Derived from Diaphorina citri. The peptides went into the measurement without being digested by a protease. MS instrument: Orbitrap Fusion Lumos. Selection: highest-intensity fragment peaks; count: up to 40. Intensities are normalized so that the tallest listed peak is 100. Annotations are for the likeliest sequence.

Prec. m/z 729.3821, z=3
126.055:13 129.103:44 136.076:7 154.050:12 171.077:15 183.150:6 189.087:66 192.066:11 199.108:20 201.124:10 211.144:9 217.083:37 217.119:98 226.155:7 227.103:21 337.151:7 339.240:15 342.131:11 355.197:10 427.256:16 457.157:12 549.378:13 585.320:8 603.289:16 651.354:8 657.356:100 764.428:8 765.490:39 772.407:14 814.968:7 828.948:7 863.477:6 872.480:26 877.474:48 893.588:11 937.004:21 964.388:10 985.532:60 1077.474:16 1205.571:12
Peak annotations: imm Y (136.076), int(PL-CO) (183.150), a2+ (189.087), y2-H2O+ (199.108), int(PL) (211.144), b2+ (217.083), y2+ (217.119), int(KP) (226.155), int(EP) (227.103), int(LKP) (339.240), int(PED) (342.131), y4+ (427.256), int(PEDD) (457.157), int(PLKPL) (549.378), y17+++ (657.356), y7+ (765.490), y14++ (814.968), y15-H2O++ (863.477), y15++ (872.480), y8+ (893.588), y16++ (937.004), y17++ (985.532)
Match: SEPEDDESYKLKPLKPLPT [good]
PTMs: none | Mass error: +4.1 ppm | Share of listed intensity explained: 69% | Neutral mass: 2185.124 Da | Order taken from the database: S1-E2, D6-L11, P13-K15, P16-L17, P18-T19